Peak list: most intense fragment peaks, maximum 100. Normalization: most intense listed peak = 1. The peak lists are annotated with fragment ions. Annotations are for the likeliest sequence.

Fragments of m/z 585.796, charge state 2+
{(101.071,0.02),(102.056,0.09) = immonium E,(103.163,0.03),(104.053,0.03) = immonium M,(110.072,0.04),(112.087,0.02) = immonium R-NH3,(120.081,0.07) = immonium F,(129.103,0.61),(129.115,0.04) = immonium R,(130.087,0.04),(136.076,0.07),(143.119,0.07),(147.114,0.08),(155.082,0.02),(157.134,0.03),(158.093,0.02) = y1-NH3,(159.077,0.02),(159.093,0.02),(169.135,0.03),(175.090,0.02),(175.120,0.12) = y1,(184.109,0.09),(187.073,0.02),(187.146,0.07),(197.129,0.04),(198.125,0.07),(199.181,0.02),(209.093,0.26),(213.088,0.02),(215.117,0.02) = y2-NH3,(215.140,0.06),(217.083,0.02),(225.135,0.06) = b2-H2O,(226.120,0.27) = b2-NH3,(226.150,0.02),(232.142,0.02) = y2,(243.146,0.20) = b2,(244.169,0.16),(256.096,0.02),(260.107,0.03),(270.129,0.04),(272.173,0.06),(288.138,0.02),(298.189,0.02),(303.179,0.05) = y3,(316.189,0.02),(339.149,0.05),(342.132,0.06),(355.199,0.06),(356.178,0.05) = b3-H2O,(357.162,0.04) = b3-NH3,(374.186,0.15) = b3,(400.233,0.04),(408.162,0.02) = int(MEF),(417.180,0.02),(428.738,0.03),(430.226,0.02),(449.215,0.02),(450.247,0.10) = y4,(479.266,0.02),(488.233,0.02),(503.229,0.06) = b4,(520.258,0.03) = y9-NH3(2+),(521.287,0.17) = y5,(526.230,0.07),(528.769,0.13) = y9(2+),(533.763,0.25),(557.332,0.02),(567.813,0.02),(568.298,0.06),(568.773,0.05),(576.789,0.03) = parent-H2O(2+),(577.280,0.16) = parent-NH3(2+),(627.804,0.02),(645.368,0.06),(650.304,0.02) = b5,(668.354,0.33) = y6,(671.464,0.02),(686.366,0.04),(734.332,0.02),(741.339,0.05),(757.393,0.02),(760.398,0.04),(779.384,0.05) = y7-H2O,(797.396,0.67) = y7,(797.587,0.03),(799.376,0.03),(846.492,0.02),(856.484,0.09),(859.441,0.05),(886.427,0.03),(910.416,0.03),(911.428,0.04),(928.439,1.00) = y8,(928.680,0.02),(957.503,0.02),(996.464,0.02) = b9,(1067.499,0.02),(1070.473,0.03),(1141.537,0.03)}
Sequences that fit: {"NKMEFAFAGR": "99%"}
Molecular formula: C52H79N15O14S
Cleavages seen: 9 of 9
Protein: 23S rRNA (Uracil(1939)-C(5))-methyltransferase RlmD (C3Y92_16570, A0A4P6HTI2)
Residues: 129-138
Measured neutral mass: 1169.577 Da

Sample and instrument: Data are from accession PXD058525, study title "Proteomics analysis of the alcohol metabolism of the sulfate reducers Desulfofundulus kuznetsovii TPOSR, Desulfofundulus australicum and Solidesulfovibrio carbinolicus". Sample details: material: cells; genotype: wild type; treatment: electron donor: methanol; dose: 20 mM; medium: sulfate basal medium with cobalt and vitamin B12; time: mid-exponential phase. The digesting enzyme was trypsin. Spectra were recorded on Orbitrap Exploris 480 using HCD fragmentation.